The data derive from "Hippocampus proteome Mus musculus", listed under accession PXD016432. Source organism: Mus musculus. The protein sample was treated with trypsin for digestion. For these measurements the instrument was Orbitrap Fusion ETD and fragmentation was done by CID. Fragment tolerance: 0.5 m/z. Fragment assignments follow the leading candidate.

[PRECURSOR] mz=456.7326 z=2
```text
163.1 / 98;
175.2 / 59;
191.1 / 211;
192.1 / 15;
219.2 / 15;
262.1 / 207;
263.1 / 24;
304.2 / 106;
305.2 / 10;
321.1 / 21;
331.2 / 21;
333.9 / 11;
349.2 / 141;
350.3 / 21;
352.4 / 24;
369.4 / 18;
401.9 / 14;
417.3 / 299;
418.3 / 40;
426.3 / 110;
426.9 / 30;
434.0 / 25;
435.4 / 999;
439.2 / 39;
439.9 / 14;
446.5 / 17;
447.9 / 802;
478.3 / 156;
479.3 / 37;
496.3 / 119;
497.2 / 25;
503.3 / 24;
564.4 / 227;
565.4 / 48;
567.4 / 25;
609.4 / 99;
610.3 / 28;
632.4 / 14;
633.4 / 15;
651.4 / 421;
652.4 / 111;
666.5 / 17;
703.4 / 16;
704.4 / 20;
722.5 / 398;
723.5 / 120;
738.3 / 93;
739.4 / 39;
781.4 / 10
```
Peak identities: y1 = 175.2; b2 = 262.1; y2-H2O = 304.2; a3 = 321.1; b3-H2O = 331.2; b3 = 349.2; b3 13C = 350.3; y3-H2O = 417.3; y3 = 435.4; precursor-H2O++ = 447.9; b4 = 478.3; b4 13C = 479.3; y4 = 564.4; y4 13C = 565.4; y5 = 651.4; y5 13C = 652.4; b6 = 738.3; b6 13C = 739.4
Candidate sequences:
1. FNSELFR (good, 95%)
Theoretical neutral mass: 911.4501 Da | Precursor error: +0.6 ppm | Explained intensity: 70% | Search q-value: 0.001 | Protein: Netrin-5 (Ntn5, S4R1X6) | Protein positions: 107-113 | Taxon: Mus musculus | Neutral mass: 911.451 Da | Stretches of unproven order: F1-N2, L5-F6